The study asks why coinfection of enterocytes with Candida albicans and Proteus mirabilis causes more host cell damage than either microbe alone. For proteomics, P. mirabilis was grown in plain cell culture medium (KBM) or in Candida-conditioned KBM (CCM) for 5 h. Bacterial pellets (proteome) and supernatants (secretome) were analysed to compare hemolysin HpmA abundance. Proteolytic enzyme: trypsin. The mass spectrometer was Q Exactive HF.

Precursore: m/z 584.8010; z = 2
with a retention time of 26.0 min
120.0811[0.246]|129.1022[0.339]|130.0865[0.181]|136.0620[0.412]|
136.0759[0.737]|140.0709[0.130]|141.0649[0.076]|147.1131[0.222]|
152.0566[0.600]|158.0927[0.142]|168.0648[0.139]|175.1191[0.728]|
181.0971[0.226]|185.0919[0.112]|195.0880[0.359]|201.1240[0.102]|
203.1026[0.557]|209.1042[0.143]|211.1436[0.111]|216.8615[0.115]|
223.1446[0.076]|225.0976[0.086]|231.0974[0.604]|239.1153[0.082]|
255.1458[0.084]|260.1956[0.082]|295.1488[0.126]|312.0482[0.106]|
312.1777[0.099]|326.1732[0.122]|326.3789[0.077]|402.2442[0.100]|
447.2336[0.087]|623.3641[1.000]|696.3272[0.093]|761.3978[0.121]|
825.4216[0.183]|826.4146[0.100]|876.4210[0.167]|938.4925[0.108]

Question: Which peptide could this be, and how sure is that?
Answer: TELSDPTIHR (0.99)

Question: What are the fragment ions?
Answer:
| m/z | ion |
|---|---|
| 175.12 | y1 +R |
| 312.18 | y2 +H |
| 623.36 | y5 +PTI |
| 825.42 | y7 +SD |
| 231.10 | b2 +TE |
| 158.09 | y1-NH3 |
| 295.15 | y2-NH3 |
| 326.17 | b3-H2O |
| 203.10 | a2 |

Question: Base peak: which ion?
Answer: At m/z 623.3641 the ion is y5, which denotes the last 5 residues (PTIHR), charge 1+.

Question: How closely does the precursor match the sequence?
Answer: Error in ppm: -0.8 (calculated m/z 584.8015).

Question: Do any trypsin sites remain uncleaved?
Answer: None present.